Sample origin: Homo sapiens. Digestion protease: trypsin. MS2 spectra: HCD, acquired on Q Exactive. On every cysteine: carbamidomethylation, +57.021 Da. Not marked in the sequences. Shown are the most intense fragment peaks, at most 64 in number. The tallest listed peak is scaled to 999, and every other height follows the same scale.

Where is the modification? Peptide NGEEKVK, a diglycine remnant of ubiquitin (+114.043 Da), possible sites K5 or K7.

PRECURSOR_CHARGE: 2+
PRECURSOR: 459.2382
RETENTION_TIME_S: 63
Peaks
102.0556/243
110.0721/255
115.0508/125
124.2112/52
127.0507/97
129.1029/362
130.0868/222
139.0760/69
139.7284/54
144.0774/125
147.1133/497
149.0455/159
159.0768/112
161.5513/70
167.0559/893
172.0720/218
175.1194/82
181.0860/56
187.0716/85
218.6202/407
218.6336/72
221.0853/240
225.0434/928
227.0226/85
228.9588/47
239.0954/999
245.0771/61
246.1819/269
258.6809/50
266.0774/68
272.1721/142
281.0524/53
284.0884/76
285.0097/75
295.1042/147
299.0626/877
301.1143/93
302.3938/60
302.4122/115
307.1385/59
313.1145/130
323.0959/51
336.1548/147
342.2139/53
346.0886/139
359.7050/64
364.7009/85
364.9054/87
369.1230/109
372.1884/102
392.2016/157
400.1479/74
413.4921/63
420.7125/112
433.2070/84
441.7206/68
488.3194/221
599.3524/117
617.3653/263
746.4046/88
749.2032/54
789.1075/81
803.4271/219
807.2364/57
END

Ion(s) y1 at 147.1133 and y2 at 246.1819: match for K5, no match for K7. The modification is assigned to K5: NGEEK[GG]VK.

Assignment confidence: confident
Ions assigned: imm(E) at 102.06, y1-H2O at 129.10, y1-NH3 at 130.09, a2 at 144.08, y1 at 147.11, b2 at 172.07, y2 at 246.18, b3-NH3 at 284.09, b3 at 301.11, y5-H2O 2+ at 364.70, y3 at 488.32, y4-H2O at 599.35, y4 at 617.37, y5 at 746.40, y6 at 803.43